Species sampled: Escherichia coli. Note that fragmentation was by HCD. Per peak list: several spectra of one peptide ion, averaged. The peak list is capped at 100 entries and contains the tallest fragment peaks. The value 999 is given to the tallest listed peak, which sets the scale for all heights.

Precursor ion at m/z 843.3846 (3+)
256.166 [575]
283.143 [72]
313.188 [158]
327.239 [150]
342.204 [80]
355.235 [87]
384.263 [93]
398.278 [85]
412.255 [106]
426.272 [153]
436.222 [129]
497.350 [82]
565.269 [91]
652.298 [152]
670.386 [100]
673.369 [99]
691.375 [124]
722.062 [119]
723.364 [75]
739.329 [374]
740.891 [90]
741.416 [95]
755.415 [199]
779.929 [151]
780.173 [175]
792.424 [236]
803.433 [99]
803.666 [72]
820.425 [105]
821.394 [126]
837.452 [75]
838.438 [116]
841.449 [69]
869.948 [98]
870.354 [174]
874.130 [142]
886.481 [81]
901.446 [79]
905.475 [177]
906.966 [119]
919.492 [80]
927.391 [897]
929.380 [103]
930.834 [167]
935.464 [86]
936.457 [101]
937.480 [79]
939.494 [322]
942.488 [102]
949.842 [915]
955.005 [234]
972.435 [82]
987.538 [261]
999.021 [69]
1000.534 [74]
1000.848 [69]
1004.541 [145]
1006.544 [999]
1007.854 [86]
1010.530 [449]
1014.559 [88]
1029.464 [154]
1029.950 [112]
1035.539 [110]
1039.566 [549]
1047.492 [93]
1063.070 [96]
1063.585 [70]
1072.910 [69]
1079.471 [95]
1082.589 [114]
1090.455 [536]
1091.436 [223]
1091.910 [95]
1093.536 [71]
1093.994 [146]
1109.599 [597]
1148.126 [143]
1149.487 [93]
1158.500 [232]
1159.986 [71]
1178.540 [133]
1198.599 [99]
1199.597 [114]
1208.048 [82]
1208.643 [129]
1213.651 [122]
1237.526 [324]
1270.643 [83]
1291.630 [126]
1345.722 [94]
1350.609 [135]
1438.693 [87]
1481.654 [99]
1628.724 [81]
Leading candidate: IVEEN(deam)GEKFMLFYGMSSESAMK
Est. probability: 0.99
Formula: C111H170N24O37S3
Theoretical neutral mass: 2527.1321 Da
Intensity explained: 26%
Protein match: GMP reductase (guaC, P60560)
Protein's organism: Escherichia coli
Stretches of unproven order: N5-K8, G14-M15, S19-K22
Assigned peaks:
y4 436.222
y5 565.269
y6 652.298
y7 739.329
y9 927.391
y10 1090.455
y11 1237.526
y12 1350.609
y13 1481.654
y14 1628.724
y18(2+) 1029.464
y19(2+) 1093.994
y20(2+) 1158.500
y21(2+) 1208.048
b3 342.204
b9 1047.492
b10 1178.540
b11 1291.630
b12 1438.693
y20-18(2+) 1149.487
b14-17(2+) 821.394
y18(2+) 13C 1029.950